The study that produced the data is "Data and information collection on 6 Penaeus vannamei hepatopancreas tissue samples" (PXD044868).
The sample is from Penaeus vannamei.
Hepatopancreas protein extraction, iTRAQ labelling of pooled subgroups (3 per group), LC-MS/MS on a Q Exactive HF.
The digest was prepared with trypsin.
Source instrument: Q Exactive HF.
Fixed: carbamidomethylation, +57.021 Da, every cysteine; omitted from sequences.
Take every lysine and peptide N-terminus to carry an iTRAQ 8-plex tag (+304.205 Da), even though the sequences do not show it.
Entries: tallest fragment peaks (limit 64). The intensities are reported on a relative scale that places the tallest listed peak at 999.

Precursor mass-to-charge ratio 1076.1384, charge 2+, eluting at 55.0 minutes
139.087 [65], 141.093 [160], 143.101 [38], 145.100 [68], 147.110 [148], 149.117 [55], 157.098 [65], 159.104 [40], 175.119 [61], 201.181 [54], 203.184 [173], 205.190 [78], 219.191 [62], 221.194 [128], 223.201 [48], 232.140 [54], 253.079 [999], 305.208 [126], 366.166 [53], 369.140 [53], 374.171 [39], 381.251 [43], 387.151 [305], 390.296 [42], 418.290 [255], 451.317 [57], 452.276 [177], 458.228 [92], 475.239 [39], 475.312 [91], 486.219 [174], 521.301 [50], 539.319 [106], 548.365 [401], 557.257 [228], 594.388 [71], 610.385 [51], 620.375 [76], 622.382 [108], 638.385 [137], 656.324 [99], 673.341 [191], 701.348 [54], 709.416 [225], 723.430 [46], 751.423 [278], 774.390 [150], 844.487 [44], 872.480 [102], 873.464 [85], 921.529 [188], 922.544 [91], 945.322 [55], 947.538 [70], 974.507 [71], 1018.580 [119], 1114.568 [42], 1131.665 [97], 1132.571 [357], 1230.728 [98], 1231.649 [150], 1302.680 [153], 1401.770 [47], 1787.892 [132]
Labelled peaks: 451.317 [y1 +K]; 548.365 [y2 +P]; 921.529 [y5 +PFE]; 418.290 [b1 +L]; 475.312 [b2 +G]; 622.382 [b3 +F]; 751.423 [b4 +E]; 947.538 [b6 +PV]; 1018.580 [b7 +A]; 1131.665 [b8 +L]; 1230.728 [b9 +V]; 390.296 [a1]; 594.388 [a3]; 723.430 [a4]; 374.171 [FEP internal]; 305.208 [cleaved tag]
Possible identities:
1. LGFEPVALVPFEPK [99%]
Intensity explained: 26%; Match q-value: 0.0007; Organism: Penaeus vannamei; Neutral mass: 2150.262 Da; Order not fixed by the main ion series: P5-V6, P10-E12